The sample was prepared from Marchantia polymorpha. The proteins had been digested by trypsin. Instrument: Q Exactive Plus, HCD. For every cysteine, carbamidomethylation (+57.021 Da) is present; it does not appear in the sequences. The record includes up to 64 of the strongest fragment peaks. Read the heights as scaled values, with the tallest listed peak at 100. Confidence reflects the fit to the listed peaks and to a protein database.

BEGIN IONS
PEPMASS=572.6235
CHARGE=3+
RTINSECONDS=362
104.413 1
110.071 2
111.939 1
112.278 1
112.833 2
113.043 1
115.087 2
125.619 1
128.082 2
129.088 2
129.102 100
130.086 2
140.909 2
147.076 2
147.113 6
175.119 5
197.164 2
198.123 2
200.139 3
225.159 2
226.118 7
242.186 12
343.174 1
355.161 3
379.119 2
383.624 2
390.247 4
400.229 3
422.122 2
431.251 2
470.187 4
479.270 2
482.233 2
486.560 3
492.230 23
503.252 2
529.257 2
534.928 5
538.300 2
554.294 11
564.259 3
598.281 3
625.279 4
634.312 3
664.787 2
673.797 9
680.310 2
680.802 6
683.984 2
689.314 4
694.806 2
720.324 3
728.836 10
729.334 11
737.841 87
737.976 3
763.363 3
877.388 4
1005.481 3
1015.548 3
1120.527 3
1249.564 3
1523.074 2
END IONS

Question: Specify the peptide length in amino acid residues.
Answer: 14 residues.

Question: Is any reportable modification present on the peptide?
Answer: No reportable modification.

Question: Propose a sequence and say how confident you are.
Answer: LKPQEDKNEEDRSK 0.99

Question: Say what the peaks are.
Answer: 129.102 (y1-H2O) | 130.086 (y1-NH3) | 147.113 (y1) | 198.123 (internal PQ-CO) | 225.159 (b2-NH3) | 226.118 (internal PQ) | 242.186 (b2) | 355.161 (internal PQE) | 390.247 (y3) | 470.187 (internal PQED) | 492.230 (y12+++) | 503.252 (y8++) | 534.928 (y13+++) | 598.281 (internal PQEDK) | 625.279 (y10++) | 634.312 (y5) | 680.310 (y11-H2O++) | 680.802 (y11-NH3++) | 689.314 (y11++) | 728.836 (y12-H2O++) | 729.334 (y12-NH3++) | 737.841 (y12++) | 763.363 (y6) | 877.388 (y7) | 1005.481 (y8) | 1120.527 (y9) | 1249.564 (y10)